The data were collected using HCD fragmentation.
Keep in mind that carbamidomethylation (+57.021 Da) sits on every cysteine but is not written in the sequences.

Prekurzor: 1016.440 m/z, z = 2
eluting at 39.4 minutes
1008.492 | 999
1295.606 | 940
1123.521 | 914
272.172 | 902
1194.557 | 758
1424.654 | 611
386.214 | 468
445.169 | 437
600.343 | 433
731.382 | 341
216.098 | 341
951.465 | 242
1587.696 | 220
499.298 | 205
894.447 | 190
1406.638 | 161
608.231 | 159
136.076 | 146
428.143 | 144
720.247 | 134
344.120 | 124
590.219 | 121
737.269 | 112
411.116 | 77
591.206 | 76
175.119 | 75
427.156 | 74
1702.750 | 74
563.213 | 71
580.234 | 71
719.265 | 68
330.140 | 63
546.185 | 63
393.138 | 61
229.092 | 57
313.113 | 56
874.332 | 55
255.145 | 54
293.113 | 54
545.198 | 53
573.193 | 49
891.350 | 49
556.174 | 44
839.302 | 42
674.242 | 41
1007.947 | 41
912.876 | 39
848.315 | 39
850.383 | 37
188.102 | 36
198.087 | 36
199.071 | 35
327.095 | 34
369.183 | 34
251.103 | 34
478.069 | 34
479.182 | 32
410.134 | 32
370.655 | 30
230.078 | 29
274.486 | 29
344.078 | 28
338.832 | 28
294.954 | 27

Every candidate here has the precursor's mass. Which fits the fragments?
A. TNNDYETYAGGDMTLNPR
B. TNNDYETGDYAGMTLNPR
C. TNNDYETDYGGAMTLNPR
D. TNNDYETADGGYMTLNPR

Answer: D, TNNDYETADGGYMTLNPR.

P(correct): 99%
Annotated peaks:
imm. Y	136.076
y1	175.119
a2	188.102
b2-H2O	198.087
b2-NH3	199.071
b2	216.098
internal-NN	229.092
internal-ND	230.078
y2-NH3	255.145
y2	272.172
internal-YE	293.113
b3-NH3	313.113
b3	330.140
internal-NND	344.120
y3-NH3	369.183
y3	386.214
internal-NDY	393.138
b4-H2O	427.156
b4-NH3	428.143
b4	445.169
y4	499.298
a5	580.234
b5-H2O	590.219
b5-NH3	591.206
y5	600.343
b5	608.231
b6-H2O	719.265
b6-NH3	720.247
y6	731.382
b6	737.269
b8-H2O	891.350
y7	894.447
y8	951.465
y9	1008.492
y10	1123.521
y11	1194.557
y12	1295.606
y13-H2O	1406.638
y13	1424.654
y14	1587.696
y15	1702.750